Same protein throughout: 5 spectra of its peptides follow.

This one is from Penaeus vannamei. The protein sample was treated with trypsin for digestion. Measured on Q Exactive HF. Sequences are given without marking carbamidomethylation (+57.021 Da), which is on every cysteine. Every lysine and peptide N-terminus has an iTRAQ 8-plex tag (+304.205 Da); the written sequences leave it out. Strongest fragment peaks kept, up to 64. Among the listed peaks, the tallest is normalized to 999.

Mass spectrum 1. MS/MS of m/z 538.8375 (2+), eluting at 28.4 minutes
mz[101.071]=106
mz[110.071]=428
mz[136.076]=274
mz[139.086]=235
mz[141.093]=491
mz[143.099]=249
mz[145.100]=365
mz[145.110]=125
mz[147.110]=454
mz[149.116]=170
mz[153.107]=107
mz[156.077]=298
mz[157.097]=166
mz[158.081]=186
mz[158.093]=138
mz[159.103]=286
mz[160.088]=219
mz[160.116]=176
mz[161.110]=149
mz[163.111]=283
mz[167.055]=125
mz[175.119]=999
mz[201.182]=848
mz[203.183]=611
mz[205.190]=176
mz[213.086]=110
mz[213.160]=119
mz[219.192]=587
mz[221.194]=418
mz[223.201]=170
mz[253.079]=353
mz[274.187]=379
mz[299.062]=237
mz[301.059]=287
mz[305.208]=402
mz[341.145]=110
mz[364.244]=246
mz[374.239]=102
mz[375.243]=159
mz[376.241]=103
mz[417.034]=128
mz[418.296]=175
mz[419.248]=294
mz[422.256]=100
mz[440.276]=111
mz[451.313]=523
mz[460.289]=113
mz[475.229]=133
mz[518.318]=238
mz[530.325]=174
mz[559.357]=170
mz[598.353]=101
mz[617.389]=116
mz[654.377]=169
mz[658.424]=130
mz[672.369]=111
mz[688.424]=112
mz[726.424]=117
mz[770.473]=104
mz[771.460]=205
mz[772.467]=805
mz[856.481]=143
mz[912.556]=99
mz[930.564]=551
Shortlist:
#1 NVVATIR, probability 0.98
Explained peaks: 175.119 [y1 +R] | 460.289 [y4 +ATI] | 559.357 [y5 +V] | 658.424 [y6 +V] | 419.248 [b1 +N] | 518.318 [b2 +V] | 617.389 [b3 +V] | 688.424 [b4 +A] | 158.093 [y1-NH3] | 771.460 [b5-H2O] | 530.325 [precursor-NH3 2+]

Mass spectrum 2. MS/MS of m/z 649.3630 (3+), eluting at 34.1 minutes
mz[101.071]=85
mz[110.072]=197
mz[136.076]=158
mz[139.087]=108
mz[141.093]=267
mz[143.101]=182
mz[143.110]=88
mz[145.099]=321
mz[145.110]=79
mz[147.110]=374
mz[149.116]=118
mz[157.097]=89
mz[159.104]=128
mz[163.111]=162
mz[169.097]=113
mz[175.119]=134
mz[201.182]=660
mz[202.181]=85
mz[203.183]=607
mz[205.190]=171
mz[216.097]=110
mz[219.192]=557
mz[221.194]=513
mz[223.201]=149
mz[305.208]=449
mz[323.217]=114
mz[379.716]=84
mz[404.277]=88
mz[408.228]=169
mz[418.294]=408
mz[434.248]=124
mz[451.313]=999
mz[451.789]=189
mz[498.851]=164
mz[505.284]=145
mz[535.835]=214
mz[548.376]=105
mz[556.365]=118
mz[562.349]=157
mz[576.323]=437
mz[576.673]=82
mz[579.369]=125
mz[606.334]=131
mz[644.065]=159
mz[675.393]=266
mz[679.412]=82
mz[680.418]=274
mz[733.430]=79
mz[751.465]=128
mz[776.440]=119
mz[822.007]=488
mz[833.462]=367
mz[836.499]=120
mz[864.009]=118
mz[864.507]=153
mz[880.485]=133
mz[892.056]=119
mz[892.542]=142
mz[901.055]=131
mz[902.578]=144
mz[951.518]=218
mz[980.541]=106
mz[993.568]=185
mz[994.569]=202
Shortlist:
#1 EAAVTGFSQATQK, probability 0.99
Explained peaks: 451.313 [y1 +K] | 579.369 [y2 +Q] | 680.418 [y3 +T] | 751.465 [y4 +A] | 434.248 [b1 +E] | 505.284 [b2 +A] | 576.323 [b3 +A] | 675.393 [b4 +V] | 776.440 [b5 +T] | 833.462 [b6 +G] | 980.541 [b7 +F] | 562.349 [y2-NH3] | 733.430 [y4-H2O] | 101.071 [imm. Q] | 305.208 [intact tag]

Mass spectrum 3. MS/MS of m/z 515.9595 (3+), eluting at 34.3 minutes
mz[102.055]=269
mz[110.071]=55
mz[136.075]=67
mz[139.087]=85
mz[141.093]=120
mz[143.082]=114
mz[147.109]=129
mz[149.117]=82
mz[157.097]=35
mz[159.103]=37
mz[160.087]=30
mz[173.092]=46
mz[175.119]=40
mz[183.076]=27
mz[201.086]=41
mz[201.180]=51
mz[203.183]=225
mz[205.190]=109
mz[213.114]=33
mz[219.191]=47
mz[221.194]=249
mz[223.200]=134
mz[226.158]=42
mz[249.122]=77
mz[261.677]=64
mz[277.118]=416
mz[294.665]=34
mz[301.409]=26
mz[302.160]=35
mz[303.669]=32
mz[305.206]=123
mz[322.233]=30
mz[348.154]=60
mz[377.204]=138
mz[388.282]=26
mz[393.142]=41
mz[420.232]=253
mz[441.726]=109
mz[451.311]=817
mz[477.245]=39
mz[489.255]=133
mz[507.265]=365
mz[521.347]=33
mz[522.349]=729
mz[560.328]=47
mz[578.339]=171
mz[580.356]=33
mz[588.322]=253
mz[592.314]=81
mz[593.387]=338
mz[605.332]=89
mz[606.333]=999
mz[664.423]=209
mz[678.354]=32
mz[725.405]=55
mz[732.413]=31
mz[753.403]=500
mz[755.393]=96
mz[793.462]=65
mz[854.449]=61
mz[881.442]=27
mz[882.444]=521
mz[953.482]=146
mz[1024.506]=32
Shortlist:
#1 DSVFEAAAK, probability 0.99
Explained peaks: 451.311 [y1 +K] | 226.158 [y1 2+] | 522.349 [y2 +A] | 261.677 [y2 2+] | 593.387 [y3 +A] | 664.423 [y4 +A] | 793.462 [y5 +E] | 420.232 [b1 +D] | 507.265 [b2 +S] | 606.333 [b3 +V] | 753.403 [b4 +F] | 882.444 [b5 +E] | 953.482 [b6 +A] | 1024.506 [b7 +A] | 489.255 [b2-H2O] | 588.322 [b3-H2O] | 578.339 [a3] | 725.405 [a4] | 854.449 [a5] | 173.092 [int(EA-CO)] | 183.076 [int(EA-H2O)] | 201.086 [int(EA)] | 102.055 [imm. E]

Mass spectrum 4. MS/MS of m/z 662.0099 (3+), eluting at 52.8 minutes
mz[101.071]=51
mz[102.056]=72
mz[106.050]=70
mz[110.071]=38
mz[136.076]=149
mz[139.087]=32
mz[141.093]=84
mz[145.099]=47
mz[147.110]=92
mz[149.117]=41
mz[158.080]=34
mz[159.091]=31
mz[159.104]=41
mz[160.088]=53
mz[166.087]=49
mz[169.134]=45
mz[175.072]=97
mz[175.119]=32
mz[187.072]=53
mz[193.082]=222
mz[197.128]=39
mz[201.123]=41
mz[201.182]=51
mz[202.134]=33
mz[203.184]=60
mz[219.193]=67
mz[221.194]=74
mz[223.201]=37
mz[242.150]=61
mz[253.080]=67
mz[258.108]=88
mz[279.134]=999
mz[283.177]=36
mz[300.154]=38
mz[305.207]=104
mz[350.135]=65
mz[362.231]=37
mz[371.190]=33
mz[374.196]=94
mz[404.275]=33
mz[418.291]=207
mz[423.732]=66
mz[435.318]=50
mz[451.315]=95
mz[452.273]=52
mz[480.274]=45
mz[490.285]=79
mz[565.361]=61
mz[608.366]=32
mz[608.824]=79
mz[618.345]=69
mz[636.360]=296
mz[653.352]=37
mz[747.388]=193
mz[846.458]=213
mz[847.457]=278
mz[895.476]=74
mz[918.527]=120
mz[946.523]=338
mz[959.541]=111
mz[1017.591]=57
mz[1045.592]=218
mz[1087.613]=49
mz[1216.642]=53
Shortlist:
#1 GQQEVLQEYGELISS, probability 0.99
Explained peaks: 106.050 [y1 +S] | 193.082 [y2 +S] | 362.231 [b1 +G] | 490.285 [b2 +Q] | 618.345 [b3 +Q] | 747.388 [b4 +E] | 846.458 [b5 +V] | 959.541 [b6 +L] | 1087.613 [b7 +Q] | 1216.642 [b8 +E] | 175.072 [y2-H2O] | 300.154 [int(GEL)] | 350.135 [int(EYG)] | 371.190 [int(LQE)] | 101.071 [imm. Q] | 102.056 [imm. E] | 136.076 [imm. Y]

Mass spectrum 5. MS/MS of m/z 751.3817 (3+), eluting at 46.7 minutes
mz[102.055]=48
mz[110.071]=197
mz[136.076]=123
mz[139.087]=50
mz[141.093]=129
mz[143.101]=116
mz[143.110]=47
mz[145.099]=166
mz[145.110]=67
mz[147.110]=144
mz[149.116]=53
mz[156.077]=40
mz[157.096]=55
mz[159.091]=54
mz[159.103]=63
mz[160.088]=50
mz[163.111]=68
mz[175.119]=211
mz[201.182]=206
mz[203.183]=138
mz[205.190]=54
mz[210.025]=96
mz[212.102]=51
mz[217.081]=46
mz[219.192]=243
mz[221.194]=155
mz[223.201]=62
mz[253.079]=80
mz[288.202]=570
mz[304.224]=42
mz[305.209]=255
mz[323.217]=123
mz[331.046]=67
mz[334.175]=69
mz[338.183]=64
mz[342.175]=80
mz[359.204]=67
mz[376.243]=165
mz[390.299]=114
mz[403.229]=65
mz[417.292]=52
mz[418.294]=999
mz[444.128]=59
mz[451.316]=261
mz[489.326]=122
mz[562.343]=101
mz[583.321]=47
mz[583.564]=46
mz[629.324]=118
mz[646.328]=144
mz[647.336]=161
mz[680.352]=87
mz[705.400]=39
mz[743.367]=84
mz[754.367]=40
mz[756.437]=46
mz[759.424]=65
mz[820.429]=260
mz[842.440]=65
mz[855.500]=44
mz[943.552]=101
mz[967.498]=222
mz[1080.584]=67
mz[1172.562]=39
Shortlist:
#1 AITDDFINSEVNPEN[+0.9840]IR, probability 0.99
Explained peaks: 175.119 [y1 +R] | 288.202 [y2 +I] | 403.229 [y3 +N[+0.9840]] | 629.324 [y5 +PE] | 743.367 [y6 +N] | 842.440 [y7 +V] | 1172.562 [y10 +NSE] | 376.243 [b1 +A] | 489.326 [b2 +I] | 705.400 [b4 +TD] | 820.429 [b5 +D] | 967.498 [b6 +F] | 1080.584 [b7 +I] | 102.055 [imm. E]

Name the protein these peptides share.
glutamate carboxypeptidase II (C7M84_003149, A0A423TNU3).

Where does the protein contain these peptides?
AITDDFINSEVNPENIR (64-80), NVVATIR (361-367), DSVFEAAAK (477-485), GQQEVLQEYGELISS (612-626), EAAVTGFSQATQK (635-647).

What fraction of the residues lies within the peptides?
Coverage = 61/755 residues = 8%.